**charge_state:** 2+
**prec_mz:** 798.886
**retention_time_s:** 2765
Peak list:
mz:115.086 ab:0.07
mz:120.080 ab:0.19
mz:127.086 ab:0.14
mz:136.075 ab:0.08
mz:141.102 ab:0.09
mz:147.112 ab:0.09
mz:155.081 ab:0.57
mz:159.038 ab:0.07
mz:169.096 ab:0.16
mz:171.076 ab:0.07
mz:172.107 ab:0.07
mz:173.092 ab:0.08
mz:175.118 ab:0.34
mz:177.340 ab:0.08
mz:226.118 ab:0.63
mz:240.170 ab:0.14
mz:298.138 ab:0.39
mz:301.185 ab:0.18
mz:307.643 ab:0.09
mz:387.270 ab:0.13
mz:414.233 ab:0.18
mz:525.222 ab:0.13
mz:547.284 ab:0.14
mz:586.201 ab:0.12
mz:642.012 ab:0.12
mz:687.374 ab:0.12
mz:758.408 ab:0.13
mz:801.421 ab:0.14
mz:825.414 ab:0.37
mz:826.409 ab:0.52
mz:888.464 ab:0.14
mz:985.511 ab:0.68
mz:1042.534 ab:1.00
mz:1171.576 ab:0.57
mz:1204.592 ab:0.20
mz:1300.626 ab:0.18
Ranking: {"AGPAEEGPSGPMEVLR": 0.99}
Calculated mass: 1595.7614 Da
Explained intensity: 61%
Bonds covered: 9 of 15
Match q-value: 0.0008
Observed mass: 1595.757 Da
Peaks accounted for: int(GP-CO) 127.09, int(PA-CO) 141.10, int(GP) 155.08, int(PA) 169.10, y(1) 175.12, b(3) 226.12, int(PAE) 298.14, y(3) 387.27, y(7) 801.42, y(8) 888.46, y(9) 985.51, y(10) 1042.53, y(11) 1171.58, y(12) 1300.63

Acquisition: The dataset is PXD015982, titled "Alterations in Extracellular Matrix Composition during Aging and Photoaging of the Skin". The sample material stems from Homo sapiens. Enzymatic digestion was performed using trypsin. Acquisition was done on LTQ Orbitrap Velos.